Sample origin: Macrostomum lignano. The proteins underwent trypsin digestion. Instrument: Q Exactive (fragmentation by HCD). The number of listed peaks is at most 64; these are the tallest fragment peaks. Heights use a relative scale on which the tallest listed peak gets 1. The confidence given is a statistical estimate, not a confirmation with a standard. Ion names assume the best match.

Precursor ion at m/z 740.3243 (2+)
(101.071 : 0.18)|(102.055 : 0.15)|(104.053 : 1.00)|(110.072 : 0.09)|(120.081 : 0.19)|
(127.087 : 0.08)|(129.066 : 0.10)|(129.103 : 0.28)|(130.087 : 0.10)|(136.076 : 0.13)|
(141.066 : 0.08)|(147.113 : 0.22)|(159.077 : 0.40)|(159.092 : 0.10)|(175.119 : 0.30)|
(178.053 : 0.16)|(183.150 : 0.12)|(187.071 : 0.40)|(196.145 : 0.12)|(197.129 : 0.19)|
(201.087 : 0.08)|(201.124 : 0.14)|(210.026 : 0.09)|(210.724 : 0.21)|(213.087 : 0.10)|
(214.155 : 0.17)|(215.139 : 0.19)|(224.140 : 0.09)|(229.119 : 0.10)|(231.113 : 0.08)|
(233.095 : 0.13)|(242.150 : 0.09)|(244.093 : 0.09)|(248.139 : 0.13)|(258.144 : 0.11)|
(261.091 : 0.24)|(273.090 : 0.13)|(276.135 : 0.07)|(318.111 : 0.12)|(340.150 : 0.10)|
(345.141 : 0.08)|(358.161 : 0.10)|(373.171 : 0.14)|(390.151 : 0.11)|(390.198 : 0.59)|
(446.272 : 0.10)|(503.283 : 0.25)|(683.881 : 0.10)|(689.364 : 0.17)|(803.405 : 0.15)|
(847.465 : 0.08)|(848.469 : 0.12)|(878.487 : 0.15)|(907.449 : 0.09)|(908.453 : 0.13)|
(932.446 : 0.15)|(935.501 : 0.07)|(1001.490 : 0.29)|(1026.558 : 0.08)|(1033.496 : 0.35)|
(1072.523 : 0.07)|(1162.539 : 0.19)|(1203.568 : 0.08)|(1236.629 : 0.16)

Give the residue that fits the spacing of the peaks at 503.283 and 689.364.
The separation is 186.081, consistent with tryptophan (W) at residue mass 186.079.

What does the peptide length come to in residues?
It contains 12 residues.

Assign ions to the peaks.
104.053  imm M
390.198  y3
159.077  a2
187.071  b2
1033.496  y8
129.103  y1-H2O
503.283  y4
261.091  ME internal
147.113  y1
1162.539  y9
689.364  y5
803.405  y6
102.055  imm E
932.446  y7
373.171  y3-NH3
233.095  ME-CO internal
318.111  b3
258.144  y2-H2O
130.087  y1-NH3
159.092  imm W
244.093  EN internal
345.141  TEN internal

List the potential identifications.
DAMETENWINEK
Certainty: 0.99